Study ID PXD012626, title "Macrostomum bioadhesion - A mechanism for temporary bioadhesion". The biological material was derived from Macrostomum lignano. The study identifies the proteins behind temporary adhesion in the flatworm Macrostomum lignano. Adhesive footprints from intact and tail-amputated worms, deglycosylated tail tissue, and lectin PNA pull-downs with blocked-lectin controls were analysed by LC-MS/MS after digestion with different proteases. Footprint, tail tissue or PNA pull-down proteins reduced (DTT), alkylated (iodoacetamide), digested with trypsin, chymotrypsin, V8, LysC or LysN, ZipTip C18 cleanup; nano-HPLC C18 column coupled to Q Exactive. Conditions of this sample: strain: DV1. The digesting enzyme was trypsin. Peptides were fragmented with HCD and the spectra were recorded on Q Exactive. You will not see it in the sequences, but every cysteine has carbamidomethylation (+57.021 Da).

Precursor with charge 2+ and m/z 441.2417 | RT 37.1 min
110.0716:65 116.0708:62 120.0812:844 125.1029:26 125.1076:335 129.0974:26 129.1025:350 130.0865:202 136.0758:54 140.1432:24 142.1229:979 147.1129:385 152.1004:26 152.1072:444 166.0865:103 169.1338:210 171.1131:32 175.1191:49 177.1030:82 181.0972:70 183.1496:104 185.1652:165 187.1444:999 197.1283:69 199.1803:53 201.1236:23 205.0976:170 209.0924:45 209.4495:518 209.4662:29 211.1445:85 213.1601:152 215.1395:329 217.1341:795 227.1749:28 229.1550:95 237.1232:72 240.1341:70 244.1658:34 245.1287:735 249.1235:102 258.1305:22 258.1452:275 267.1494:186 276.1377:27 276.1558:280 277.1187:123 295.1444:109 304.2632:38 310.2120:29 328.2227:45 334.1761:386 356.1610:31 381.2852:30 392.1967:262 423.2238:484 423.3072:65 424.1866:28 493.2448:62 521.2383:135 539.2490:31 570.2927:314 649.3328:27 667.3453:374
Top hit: LTPFFEK, 99%
Calculated monoisotopic mass: 880.4695 Da
Precursor mass error: -0.7 ppm
Matched intensity: 63%
Cleavages seen: 5 of 6
Observed mass: 880.469 Da
Residues the ladder does not order: L1-T2
Fragment annotation:
110.0716 65 none
116.0708 62 none
120.0812 844 immonium F
125.1029 26 none
125.1076 335 none
129.0974 26 none
129.1025 350 y1-H2O
130.0865 202 y1-NH3
136.0758 54 none
140.1432 24 none
142.1229 979 none
147.1129 385 y1
152.1004 26 none
152.1072 444 none
166.0865 103 none
169.1338 210 none
171.1131 32 none
175.1191 49 none
177.1030 82 none
181.0972 70 none
183.1496 104 none
185.1652 165 none
187.1444 999 a2
197.1283 69 b2-H2O
199.1803 53 none
201.1236 23 none
205.0976 170 none
209.0924 45 none
209.4495 518 none
209.4662 29 none
211.1445 85 none
213.1601 152 none
215.1395 329 b2
217.1341 795 PF-CO internal
227.1749 28 none
229.1550 95 none
237.1232 72 none
240.1341 70 none
244.1658 34 none
245.1287 735 PF internal
249.1235 102 FE-CO internal
258.1305 22 none
258.1452 275 y2-H2O
267.1494 186 FF-CO internal
276.1377 27 none
276.1558 280 y2
277.1187 123 FE internal
295.1444 109 FF internal
304.2632 38 none
310.2120 29 none
328.2227 45 none
334.1761 386 y5++
356.1610 31 none
381.2852 30 none
392.1967 262 PFF internal
423.2238 484 y3
423.3072 65 none
424.1866 28 FFE internal
493.2448 62 TPFF internal
521.2383 135 PFFE internal
539.2490 31 none
570.2927 314 y4
649.3328 27 y5-H2O
667.3453 374 y5